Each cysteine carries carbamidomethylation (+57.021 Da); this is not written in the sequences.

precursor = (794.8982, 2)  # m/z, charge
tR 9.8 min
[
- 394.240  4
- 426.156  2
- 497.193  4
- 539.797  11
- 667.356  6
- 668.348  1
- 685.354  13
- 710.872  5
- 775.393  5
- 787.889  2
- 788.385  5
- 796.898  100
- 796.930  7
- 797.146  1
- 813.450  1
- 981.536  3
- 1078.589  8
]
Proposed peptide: FVPSSLSWYGAYLV, 60% / something else, 40%
Fragment assignments: 394.240 (y3), 685.354 (y6)

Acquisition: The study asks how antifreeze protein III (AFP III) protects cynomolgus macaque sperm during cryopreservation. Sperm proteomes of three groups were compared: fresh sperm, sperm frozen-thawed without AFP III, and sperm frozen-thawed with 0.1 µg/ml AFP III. Recorded for this sample: organism: Macaca fascicularis; material: sperm. Digestion: trypsin. These spectra were measured on timsTOF Pro.